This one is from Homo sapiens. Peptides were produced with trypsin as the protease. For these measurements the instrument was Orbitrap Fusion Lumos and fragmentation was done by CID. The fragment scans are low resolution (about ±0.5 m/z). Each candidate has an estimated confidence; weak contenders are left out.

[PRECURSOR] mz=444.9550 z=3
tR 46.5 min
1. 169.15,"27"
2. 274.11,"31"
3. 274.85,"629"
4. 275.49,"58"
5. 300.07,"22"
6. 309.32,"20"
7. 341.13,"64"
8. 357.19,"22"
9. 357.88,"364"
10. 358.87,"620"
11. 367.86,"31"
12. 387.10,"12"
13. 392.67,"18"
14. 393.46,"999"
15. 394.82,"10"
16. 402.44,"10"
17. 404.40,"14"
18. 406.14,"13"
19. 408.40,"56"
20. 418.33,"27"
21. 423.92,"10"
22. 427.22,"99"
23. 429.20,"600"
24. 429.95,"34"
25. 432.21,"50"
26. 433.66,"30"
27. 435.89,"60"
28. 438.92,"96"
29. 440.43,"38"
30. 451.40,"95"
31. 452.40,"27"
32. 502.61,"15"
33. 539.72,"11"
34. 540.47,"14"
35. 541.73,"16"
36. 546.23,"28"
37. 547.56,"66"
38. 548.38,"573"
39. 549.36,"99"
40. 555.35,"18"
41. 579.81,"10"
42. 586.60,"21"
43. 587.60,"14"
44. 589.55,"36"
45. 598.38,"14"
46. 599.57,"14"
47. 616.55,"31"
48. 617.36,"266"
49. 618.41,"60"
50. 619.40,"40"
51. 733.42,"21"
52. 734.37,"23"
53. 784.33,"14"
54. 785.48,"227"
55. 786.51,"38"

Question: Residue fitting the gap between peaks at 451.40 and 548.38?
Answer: They sit 96.98 apart, and that matches proline (P) (residue mass 97.05).

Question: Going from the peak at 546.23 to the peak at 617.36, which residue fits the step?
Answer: The observed gap, 71.13, agrees with the residue mass of alanine (A), 71.04.

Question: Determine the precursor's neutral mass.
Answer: 1331.843 Da, obtained as 3 × (m/z − 1.00728).

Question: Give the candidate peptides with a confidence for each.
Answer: [TMTpro]-LAGAPAPK[TMTpro] (high)

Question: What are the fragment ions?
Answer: 393.46 -> b6²⁺, 274.85 -> y2²⁺, 358.87 -> y4²⁺, 548.38 -> y2, 357.88 -> b5²⁺, 617.36 -> b4, 785.48 -> b6, 549.36 -> y2 isotope, 438.92 -> prec-H2O³⁺, 451.40 -> y1, 618.41 -> b4 isotope, 786.51 -> b6 isotope, 546.23 -> b3, 418.33 -> b1, 452.40 -> y1 isotope, 309.32 -> b4²⁺

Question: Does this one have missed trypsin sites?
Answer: It has none.

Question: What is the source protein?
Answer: Glycerol-3-phosphate phosphatase (PGP, A6NDG6), residues 113 to 120.

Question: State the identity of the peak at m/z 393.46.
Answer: mz=393.46; ion=b6²⁺; description=the first 6 residues (LAGAPA), charge 2+

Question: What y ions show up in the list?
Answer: y1, y2 and y4.